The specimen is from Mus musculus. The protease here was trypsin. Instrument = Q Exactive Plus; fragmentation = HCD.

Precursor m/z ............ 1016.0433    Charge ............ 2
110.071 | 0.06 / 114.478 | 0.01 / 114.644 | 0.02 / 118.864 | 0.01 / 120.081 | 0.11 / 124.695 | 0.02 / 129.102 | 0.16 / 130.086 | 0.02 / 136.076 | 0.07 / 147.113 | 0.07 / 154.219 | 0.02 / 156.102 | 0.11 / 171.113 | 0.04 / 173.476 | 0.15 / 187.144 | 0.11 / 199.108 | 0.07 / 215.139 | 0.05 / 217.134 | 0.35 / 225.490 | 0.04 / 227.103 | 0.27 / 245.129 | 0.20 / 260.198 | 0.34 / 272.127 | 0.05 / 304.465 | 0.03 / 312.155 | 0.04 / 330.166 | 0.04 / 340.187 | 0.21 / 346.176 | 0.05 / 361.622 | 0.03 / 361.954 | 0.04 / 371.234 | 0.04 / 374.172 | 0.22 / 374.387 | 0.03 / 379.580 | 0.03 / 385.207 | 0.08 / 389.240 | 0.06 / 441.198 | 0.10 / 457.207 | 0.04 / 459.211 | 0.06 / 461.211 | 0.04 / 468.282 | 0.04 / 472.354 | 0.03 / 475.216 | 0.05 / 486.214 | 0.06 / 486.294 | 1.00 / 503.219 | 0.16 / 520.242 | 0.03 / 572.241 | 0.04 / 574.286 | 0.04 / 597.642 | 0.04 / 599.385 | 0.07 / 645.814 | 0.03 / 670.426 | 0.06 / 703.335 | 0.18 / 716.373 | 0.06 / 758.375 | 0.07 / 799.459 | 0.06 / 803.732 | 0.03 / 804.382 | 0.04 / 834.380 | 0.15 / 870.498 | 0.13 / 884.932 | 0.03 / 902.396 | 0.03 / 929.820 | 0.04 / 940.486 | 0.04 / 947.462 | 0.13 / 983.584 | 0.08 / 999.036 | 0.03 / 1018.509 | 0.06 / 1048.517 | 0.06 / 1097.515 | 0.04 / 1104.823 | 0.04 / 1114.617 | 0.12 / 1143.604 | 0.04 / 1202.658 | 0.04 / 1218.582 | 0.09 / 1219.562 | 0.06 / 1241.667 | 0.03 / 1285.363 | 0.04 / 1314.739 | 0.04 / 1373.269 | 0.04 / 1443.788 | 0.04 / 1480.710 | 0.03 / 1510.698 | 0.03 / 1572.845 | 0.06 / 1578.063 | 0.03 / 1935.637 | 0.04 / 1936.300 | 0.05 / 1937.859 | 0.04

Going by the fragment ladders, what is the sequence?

Converting the precursor at m/z 1016.0433 (2+) to neutral mass gives 2030.072 Da.

y series, read from the C-terminus, beginning at water plus a proton (19.018):
y1 147.113: +128.095 = K
y2 260.198: +113.085 = L/I
y3 389.240: +129.042 = E
y4 486.294: +97.054 = P
y5 599.385: +113.091 = L/I
y6 670.426: +71.041 = A
y7 799.459: +129.033 = E
y8 870.498: +71.039 = A
y9 983.584: +113.086 = L/I
y10 1114.617: +131.033 = M
y 1314.739: +200.122 = tentatively L/I + S, or T + V, order unknown
y 1443.788: +129.049 = E
y 1572.845: +129.057 = E
Delta (MH+ - last y): 458.23 = a stretch of undetermined residues

b-ion series, N-terminus onward, starting at 1.007 (a proton):
b2 215.139: +214.132 = tentatively L/I + T, order unknown
b 1048.517: +833.378 = a stretch of undetermined residues

Between the cleavages of b 215.139 and y 1572.845, by the precursor mass: 244.10 = tentatively F + P, or M(+15.99) + P, order unknown

What the steps support is (214.132 Da)(244.10 Da)EE(200.122 Da)MLAEALPELK; they leave the rest open. Read L as L or I.

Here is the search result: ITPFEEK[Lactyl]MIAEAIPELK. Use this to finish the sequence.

214.132 = IT (calculated 214.132)
244.10 = PF (calculated 244.121)
200.122 = K[Lactyl] (calculated 200.116)
Peptide mass: 2030.065 Da (calculated).

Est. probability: 0.90
Ions assigned:
m/z 486.294: y4
m/z 260.198: y2
m/z 374.172: int(PFE)
m/z 340.187: int(IPE)
m/z 703.335: int(PFEEK[Lactyl])
m/z 503.219: int(PFEE)
m/z 129.102: y1-H2O
m/z 834.380: int(PFEEK[Lactyl]M)
m/z 870.498: y8
m/z 1114.617: y10
m/z 120.081: immonium F
m/z 187.144: a2
m/z 441.198: int(EEK[Lactyl]-H2O)
m/z 983.584: y9
m/z 147.113: y1
m/z 599.385: y5
m/z 1048.517: b8
m/z 799.459: y7
m/z 1572.845: y13
m/z 389.240: y3
m/z 459.211: int(EEK[Lactyl])
m/z 670.426: y6
m/z 272.127: int(AEA)
m/z 215.139: b2
m/z 346.176: int(TPF)
m/z 371.234: y3-H2O
m/z 468.282: y4-H2O
m/z 1443.788: y12
m/z 461.211: int(EK[Lactyl]M)
m/z 1314.739: y11
m/z 130.086: y1-NH3